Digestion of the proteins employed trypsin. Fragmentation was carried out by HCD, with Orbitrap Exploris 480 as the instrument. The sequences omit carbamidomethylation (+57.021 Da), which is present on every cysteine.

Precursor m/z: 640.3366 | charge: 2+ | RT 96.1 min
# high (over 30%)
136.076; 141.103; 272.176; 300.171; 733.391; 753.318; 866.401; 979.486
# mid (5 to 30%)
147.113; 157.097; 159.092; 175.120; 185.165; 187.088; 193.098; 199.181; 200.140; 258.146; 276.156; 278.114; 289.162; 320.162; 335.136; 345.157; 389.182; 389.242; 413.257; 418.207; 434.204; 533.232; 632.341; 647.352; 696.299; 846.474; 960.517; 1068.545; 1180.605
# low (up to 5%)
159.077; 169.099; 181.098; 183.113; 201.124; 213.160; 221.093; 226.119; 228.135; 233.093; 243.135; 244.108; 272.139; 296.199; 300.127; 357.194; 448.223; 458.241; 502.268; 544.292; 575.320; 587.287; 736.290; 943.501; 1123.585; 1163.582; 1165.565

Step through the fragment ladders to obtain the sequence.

Precursor m/z 640.3366, charge 2+, neutral mass 1278.659 Da.

The y series is read from the C-terminus and starts from water plus a proton (19.018):
y1 147.113: +128.095 = K
y2 276.156: +129.043 = E
y3 389.242: +113.086 = L/I
y4 575.320: +186.078 = W
y5 632.341: +57.021 = G
y6 733.391: +101.050 = T
y7 846.474: +113.083 = L/I
y8 960.517: +114.043 = N
y9 1123.585: +163.068 = Y
y10 1180.605: +57.020 = G
How far from the last y ion to MH+? 99.06 = V

b series, N-terminal end first, starting from the mass of a proton (1.007):
b? 157.097: +156.090 = possibly R, or G + V
b? 320.162: +163.065 = Y
b? 434.204: +114.042 = N

For the matched peptide, VGYNITGWLEK, the calculated mass is 1278.661 Da. Caveat: nothing in these steps tells L from I.

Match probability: 0.99
Peak annotations: 136.076 [Imm-Y] | 147.113 [y1] | 157.097 [b2] | 159.092 [Imm-W] | 258.146 [y2-H2O] | 276.156 [y2] | 320.162 [b3] | 335.136 [int. GYN] | 345.157 [int. TGW] | 357.194 [int. GWL] | 389.242 [y3] | 434.204 [b4] | 448.223 [int. GYNI] | 458.241 [int. ITGW] | 575.320 [y4] | 632.341 [y5] | 733.391 [y6] | 846.474 [y7] | 943.501 [y8-NH3] | 960.517 [y8] | 1123.585 [y9] | 1163.582 [y10-NH3] | 1180.605 [y10]